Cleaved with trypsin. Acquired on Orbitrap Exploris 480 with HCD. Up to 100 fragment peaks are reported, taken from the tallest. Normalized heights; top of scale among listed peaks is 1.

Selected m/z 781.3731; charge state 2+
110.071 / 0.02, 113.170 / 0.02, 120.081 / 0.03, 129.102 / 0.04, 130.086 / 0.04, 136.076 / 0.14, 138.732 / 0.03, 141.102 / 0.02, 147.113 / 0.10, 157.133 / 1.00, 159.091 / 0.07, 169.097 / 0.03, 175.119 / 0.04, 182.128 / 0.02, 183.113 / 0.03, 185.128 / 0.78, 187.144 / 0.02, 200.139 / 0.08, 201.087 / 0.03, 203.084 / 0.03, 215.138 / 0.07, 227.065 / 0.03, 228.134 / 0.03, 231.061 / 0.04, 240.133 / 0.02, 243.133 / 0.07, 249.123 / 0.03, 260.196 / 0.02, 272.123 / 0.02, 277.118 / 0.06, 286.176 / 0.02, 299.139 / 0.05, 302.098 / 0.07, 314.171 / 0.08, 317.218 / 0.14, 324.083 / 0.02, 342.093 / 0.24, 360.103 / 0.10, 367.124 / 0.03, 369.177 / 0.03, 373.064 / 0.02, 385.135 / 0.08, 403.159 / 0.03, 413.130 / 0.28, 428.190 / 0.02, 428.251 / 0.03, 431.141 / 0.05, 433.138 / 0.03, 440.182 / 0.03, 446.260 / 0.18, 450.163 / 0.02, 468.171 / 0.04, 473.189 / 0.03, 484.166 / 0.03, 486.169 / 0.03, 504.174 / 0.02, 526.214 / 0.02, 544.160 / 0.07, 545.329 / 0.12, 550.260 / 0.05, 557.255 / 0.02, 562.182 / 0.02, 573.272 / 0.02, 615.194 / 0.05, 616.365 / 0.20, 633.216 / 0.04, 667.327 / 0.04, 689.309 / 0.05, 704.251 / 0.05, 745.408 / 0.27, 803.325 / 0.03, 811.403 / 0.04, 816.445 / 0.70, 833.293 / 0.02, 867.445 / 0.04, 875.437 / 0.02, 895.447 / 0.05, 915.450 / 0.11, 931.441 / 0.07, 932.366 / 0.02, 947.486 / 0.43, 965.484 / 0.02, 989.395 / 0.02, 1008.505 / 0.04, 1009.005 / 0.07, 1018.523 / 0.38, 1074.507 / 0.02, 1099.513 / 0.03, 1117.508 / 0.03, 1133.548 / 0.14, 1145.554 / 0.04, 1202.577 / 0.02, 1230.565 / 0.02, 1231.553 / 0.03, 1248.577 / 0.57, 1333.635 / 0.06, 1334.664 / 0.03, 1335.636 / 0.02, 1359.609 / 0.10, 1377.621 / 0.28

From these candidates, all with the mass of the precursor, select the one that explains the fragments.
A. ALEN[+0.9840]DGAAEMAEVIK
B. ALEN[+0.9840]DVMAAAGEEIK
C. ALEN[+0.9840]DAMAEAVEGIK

Answer: C
Matched b and y fragment ions: 9 for A, 9 for B and 16 for C.

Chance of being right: 0.99
Peaks accounted for:
157.133	a2
185.128	b2
816.445	y8
1248.577	y12
947.486	y9
1018.523	y10
1377.621	y13
745.408	y7
342.093	EN[+0.9840]D-H2O internal
616.365	y6
446.260	y4
317.218	y3
1133.548	y11
545.329	y5
360.103	EN[+0.9840]D internal
147.113	y1
1359.609	y13-H2O
314.171	b3
302.098	N[+0.9840]DA internal
243.133	LE internal
215.138	LE-CO internal
689.309	y13 2+
431.141	EN[+0.9840]DA internal
129.102	y1-H2O
130.086	y1-NH3
231.061	N[+0.9840]D internal
473.189	LEN[+0.9840]D internal
201.087	AE internal
433.138	N[+0.9840]DAM internal
1231.553	y12-NH3
203.084	AM internal
428.251	y4-H2O
526.214	b5-H2O
1230.565	y12-H2O
260.196	y2
286.176	a3
272.123	AEA internal